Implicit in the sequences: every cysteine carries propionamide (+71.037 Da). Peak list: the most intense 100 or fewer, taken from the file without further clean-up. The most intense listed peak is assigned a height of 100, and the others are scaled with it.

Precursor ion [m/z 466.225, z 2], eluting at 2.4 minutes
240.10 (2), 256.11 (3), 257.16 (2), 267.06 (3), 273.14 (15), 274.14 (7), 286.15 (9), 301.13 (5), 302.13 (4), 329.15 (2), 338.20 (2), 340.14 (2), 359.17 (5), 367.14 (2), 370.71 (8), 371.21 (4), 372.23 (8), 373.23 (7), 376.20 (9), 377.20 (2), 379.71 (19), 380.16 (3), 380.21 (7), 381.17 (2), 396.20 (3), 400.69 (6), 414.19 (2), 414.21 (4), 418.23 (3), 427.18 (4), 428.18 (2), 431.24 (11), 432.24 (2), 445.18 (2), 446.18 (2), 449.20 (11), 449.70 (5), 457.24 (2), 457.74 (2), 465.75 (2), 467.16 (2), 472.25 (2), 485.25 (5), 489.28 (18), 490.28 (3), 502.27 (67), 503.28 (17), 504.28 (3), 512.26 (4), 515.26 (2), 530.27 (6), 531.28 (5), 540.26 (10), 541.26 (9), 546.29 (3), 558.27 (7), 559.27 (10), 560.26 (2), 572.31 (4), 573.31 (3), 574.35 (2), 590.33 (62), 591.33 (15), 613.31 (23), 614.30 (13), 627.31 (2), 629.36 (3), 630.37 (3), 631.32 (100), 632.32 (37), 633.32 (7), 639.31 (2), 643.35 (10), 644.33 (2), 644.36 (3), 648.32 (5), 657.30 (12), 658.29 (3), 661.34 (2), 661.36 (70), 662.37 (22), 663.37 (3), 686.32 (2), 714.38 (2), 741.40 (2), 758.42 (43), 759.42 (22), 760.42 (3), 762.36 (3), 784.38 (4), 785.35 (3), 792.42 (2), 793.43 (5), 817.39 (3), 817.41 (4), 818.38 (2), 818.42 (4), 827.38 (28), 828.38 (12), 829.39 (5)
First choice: NWEAQQR (prob. 90%)
Theoretical neutral mass: 930.4308 Da | Share of listed intensity explained: 35% | Source protein: Septin-7 (SEPTIN7, Q16181) | Position in protein: 410-416 | Taxon: Homo sapiens | Peptide ends: one end was not made by the enzyme | Order not shown by the fragments: Q5-R7
Fragment annotation: a2 at 273.14, y2-17 at 286.15, b2 at 301.13, EAQ internal at 329.15, y6-17(2+) at 400.69, y3-17 at 414.21, y3 at 431.24, y4-17 at 485.25, y4 at 502.27, y4 M+1 at 503.28, y4 M+2 at 504.28, y5-18 at 613.31, y5-17 at 614.30, y5 at 631.32, y5 M+1 at 632.32, y5 M+2 at 633.32, y6 at 817.39, y6 M+1 at 818.38

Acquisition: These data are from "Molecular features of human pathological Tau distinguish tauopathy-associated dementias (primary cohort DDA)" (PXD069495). Organism(s): Homo sapiens. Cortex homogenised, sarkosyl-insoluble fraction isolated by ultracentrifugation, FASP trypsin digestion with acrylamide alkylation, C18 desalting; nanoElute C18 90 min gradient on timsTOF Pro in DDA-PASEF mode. Sample conditions: material: cerebral cortex; clinical group: Alzheimer disease; extract: sarkosyl-insoluble fraction. Protease used: trypsin. Spectra from timsTOF Pro.